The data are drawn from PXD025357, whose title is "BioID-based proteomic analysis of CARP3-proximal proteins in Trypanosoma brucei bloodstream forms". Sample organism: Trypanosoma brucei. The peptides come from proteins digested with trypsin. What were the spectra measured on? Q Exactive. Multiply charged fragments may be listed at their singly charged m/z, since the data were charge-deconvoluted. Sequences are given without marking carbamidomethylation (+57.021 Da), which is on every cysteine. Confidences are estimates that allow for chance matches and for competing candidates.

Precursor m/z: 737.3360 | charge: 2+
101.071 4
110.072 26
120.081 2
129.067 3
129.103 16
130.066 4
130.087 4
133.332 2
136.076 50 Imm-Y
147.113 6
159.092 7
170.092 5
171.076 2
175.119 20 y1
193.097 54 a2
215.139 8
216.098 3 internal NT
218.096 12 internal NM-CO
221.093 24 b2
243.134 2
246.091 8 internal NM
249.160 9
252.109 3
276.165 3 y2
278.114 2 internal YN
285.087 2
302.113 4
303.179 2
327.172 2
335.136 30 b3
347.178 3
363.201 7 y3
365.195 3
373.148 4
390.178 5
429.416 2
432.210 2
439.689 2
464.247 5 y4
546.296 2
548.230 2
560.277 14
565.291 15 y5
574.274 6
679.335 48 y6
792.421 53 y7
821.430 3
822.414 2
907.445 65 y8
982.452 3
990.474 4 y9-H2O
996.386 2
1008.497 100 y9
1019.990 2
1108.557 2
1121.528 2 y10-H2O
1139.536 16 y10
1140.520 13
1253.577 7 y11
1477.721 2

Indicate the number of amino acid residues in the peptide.
13 amino acid residues.

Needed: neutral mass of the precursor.
1472.657 Da [(m/z − 1.00728) × 2].

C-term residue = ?
Arginine (R).

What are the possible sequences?
1. GYNMTDINTTSTR | 99%

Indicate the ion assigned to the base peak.
m/z 1008.497 is labelled y9, which refers to the last 9 residues (TDINTTSTR), charge 1+.

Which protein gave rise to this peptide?
Uncharacterized protein (Tb07.26A24.90, Q57XA7), residues 35 to 47.